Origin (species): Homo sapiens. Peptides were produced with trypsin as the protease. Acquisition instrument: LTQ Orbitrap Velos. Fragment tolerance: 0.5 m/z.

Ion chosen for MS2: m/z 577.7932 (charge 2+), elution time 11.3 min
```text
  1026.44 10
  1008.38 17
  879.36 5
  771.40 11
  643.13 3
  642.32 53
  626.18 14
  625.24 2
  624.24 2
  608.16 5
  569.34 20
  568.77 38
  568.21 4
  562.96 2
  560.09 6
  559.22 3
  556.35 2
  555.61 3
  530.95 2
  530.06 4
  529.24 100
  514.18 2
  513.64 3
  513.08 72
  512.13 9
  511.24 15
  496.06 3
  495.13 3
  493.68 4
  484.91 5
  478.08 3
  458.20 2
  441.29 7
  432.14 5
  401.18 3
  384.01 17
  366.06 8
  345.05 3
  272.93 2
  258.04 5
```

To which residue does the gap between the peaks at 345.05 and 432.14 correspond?
Subtraction gives 87.09, which matches the residue mass of serine (S) (87.03).

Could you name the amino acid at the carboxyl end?
Arginine (R)

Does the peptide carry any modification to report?
None to report.

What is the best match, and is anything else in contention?
EGSASPPEKPR
Probability correct: 98%

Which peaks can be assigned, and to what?
345.05 is b4, 432.14 is b5, 441.29 is y8++, 484.91 is y9++, 511.24 is y4-H2O or b6-H2O, 513.08 is y10++, 529.24 is y4, 530.06 is y4 iso1, 568.77 is p-H2O++, 626.18 is b7, 1008.38 is y10-NH3

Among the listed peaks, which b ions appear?
b4, b5 and b7.

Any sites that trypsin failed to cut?
Missed cleavages: none.

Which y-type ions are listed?
y4, y8, y9 and y10.